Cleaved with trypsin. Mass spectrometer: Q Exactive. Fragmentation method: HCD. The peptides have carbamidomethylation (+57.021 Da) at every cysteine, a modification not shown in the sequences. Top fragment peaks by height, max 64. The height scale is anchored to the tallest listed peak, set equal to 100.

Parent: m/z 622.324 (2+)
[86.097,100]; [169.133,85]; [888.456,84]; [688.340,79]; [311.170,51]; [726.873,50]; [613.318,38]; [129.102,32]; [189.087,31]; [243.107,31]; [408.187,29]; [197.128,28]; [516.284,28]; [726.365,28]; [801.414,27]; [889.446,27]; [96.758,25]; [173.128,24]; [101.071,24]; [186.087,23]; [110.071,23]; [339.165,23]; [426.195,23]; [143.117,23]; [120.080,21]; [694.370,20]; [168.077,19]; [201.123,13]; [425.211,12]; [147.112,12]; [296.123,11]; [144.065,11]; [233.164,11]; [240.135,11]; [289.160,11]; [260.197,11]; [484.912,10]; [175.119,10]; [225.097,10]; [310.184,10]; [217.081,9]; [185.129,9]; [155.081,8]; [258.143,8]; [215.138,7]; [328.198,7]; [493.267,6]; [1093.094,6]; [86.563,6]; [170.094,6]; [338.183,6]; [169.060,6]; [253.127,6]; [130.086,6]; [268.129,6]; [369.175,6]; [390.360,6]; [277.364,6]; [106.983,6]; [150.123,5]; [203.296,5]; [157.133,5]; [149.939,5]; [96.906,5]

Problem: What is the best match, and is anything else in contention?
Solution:
1. QGGISIGDQVNR | 99%

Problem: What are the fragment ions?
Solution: 175.119 -> y(1), 289.160 -> y(2), 516.284 -> y(4), 688.340 -> y(6), 801.414 -> y(7), 888.456 -> y(8), 186.087 -> b(2), 243.107 -> b(3), 168.077 -> b(2)-H2O, 169.060 -> b(2)-NH3, 225.097 -> b(3)-H2O, 338.183 -> b(4)-H2O, 339.165 -> b(4)-NH3, 425.211 -> b(5)-H2O, 426.195 -> b(5)-NH3, 101.071 -> a(1), 613.318 -> parent-H2O++, 173.128 -> int IS-CO, 201.123 -> int IS, 240.135 -> int GIS-H2O, 258.143 -> int GIS, 86.097 -> immonium L/I